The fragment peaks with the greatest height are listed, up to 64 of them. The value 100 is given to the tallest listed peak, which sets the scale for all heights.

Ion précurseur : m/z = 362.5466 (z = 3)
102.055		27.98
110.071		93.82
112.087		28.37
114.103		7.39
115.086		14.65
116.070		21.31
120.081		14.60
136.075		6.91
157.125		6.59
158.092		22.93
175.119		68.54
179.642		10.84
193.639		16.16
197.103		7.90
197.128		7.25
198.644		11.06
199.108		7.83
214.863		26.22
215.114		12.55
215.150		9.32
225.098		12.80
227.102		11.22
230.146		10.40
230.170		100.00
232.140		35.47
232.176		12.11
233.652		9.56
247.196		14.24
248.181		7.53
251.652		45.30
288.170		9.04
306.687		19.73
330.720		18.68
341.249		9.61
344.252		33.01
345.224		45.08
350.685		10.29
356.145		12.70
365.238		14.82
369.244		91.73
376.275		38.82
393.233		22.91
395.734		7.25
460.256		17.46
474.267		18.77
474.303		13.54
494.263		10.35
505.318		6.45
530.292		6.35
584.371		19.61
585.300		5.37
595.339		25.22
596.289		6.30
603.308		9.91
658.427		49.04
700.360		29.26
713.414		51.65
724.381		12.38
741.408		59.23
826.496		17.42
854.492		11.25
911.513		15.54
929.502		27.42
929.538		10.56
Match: (tmt)-RPEELGR (high)
Modifications: a TMT 6/10/11-plex tag on the N-terminus
Elemental formula: C43[13C]4H81N14[15N]O14
Calculated monoisotopic mass: 1084.6192 Da
Explained intensity: 48%
Bonds covered: 6 of 6
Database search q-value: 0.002
Protein match: Inhibin beta B chain (INHBB, P09529)
Measured neutral mass: 1084.618 Da
Peak labels: immonium E 102.055; immonium R-NH3 112.087; y1-NH3 158.092; y1 175.119; b1 2+ 193.639; y2-NH3 215.114; cleaved tag 230.170; y2 232.140; b2-NH3 2+ 233.652; b3 2+ 306.687; y3 345.224; y6 2+ 350.685; int. PEE 356.145; y4 474.267; a3 584.371; y5-H2O 585.300; b3-NH3 595.339; y5 603.308; y6 700.360; a4 713.414; b4-NH3 724.381; b4 741.408; a5 826.496; b5 854.492; b6 911.513

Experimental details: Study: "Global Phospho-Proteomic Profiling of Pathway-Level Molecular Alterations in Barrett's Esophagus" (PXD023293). Sample source (organism): Homo sapiens. Sample details: material: esophageal biopsy; multiplexed: Barrett's esophagus, paired adjacent normal and non-Barrett's control biopsies. Proteolytic enzyme: trypsin. Instrument | Q Exactive HF-X. The peak lists were processed by MaxQuant, which moves fragments of known charge to their 1+ m/z.